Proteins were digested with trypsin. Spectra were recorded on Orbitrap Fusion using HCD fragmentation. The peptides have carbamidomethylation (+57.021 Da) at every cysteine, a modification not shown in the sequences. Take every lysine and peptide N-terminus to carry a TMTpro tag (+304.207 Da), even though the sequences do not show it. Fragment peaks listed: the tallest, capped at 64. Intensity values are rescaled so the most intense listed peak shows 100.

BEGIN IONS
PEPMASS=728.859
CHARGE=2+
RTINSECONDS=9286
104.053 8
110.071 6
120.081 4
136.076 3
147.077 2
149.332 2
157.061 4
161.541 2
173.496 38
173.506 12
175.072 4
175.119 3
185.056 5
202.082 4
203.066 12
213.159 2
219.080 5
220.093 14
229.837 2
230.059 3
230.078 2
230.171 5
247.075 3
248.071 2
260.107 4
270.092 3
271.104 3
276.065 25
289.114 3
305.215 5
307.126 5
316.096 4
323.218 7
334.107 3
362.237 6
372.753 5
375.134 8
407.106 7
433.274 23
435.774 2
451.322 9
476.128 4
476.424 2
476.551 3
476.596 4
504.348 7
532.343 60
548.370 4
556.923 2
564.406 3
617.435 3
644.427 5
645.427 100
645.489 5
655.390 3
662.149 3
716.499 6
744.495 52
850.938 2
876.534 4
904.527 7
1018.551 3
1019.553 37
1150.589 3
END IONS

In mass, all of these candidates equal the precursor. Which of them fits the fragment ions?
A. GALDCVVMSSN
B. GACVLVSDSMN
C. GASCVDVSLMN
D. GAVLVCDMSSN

D, namely GAVLVCDMSSN. b and y ions matched to peaks: 6 for A, 3 for B, 2 for C and 10 for D.

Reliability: firm
Marked peaks:
ion	m/z
immonium M	104.053
internal-SS-CO	147.077
internal-SS-H2O	157.061
internal-SS	175.072
y2-H2O+	202.082
y2-NH3+	203.066
internal-VL	213.159
internal-MS	219.080
y2+	220.093
internal-DM	247.075
internal-CD-CO	248.071
internal-VC	260.107
internal-CD	276.065
y3-H2O+	289.114
tag ion	305.215
y3+	307.126
internal-DMS-H2O	316.096
internal-DMS	334.107
b1+	362.237
internal-VCD	375.134
internal-CDM	407.106
b2+	433.274
a3+	504.348
b3+	532.343
a4+	617.435
b4+	645.427
a5+	716.499
b5+	744.495
a6+	876.534
b6+	904.527
b7+	1019.553
b8+	1150.589